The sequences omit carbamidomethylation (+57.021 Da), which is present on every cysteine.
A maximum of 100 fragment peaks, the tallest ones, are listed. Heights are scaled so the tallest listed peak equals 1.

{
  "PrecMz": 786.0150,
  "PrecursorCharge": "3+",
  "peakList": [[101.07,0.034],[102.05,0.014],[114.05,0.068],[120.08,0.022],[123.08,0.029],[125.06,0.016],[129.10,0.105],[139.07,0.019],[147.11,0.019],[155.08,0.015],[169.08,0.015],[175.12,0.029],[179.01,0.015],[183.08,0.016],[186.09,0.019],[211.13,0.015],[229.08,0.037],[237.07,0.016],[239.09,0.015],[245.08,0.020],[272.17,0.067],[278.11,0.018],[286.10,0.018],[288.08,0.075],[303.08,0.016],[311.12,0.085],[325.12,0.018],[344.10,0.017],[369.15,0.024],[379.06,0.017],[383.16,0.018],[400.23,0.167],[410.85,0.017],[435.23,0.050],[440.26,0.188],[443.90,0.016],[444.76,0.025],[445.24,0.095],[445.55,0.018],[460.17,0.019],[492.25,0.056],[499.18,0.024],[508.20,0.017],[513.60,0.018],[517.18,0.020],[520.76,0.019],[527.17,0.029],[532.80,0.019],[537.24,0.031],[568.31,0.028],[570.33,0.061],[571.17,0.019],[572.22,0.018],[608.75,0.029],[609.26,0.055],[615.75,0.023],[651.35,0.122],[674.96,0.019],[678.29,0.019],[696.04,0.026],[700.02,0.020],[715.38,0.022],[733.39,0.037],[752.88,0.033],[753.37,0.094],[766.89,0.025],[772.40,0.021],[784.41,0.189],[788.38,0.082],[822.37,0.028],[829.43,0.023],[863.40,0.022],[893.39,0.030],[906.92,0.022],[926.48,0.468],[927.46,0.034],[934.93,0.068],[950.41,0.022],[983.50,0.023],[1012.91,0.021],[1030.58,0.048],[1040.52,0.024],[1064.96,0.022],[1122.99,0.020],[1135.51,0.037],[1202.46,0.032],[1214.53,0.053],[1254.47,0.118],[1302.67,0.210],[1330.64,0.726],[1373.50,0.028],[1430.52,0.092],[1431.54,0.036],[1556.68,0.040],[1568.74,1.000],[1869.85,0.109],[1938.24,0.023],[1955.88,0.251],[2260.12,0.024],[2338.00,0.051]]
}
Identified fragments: y1 (175.12) | y2 (272.17) | y4 (440.26) | y5 (568.31) | y6 (715.38) | y7 (772.40) | y8 (829.43) | y9 (926.48) | y10 (983.50) | y10²⁺ (492.25) | y11 (1040.52) | y11²⁺ (520.76) | y22²⁺ (934.93) | y23 (1955.88) | b1 (114.05) | b2 (229.08) | b3 (286.10) | b14 (1202.46) | b17 (1373.50) | b6-H2O (527.17) | internal-DGD (288.08) | Q immonium (101.07) | E immonium (102.05) | F immonium (120.08)
Proposed peptide: [+42.0106]-ADGDSGSERGGGGGGGGGPGGFQPAPR (confidence 99%)
PTMs: acetylation on the N-terminus
Formula: C94H142N34O38
Calculated monoisotopic mass: 2355.0224 Da
Error: +0.3 ppm
Backbone bonds with an ion: 16 of 26
Taxon: Mus musculus
Neutral mass: 2355.023 Da

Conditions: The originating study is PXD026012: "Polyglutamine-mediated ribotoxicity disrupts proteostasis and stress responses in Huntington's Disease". Species listed for the study: Homo sapiens and Mus musculus. Cleaved with trypsin. Processing: isotope clusters collapsed and converted to charge 1; other peaks left as measured.